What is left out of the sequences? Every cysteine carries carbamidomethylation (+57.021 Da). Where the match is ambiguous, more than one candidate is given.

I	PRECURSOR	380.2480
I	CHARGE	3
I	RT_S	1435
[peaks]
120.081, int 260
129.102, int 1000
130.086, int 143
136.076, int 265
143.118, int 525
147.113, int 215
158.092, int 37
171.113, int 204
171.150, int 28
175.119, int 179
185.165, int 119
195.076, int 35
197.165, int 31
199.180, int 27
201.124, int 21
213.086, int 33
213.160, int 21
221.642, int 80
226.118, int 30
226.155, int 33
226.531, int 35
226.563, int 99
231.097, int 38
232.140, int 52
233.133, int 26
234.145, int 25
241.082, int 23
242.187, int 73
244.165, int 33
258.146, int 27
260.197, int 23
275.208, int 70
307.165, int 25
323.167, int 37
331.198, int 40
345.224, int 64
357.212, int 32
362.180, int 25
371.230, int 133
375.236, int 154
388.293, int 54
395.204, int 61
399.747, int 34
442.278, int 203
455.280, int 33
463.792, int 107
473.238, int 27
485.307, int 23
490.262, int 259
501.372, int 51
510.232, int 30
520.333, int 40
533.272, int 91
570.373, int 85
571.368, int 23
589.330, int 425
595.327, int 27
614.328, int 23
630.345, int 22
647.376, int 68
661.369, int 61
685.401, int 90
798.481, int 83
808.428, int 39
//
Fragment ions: {"y(1) +R": 175.119, "y(3) +AV": 345.224, "y(4) +P": 442.278, "y(4)++": 221.642, "y(5) +K": 570.373, "y(6) +N[+0.9840]": 685.401, "y(7) +L": 798.481, "y(7)++": 399.747, "y(8)++ +K": 463.792, "y(9)++ +L": 520.333, "b(2) +VL": 213.160, "y(1)-NH3": 158.092, "y(8)-NH3++": 455.280, "a(2)": 185.165}
Possible peptides: {"VLKLN[+0.9840]KPAVR": 0.99}
Modified residues: deamidation on N5; Molecular formula: C52H95N15O13; Precursor mass error: -1.1 ppm; Share of listed intensity explained: 19%; Bond coverage: 8 of 9; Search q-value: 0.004; Protein's organism: Fervidobacterium pennivorans; Residues the ladder does not order: A8-V9

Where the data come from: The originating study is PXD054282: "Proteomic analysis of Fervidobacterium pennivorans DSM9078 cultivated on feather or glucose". The material is from Fervidobacterium pennivorans DSM 9078. Conditions of this sample: strain: DSM 9078; genome: CP003260. Proteins were digested with trypsin. For these measurements the instrument was Orbitrap Exploris 480.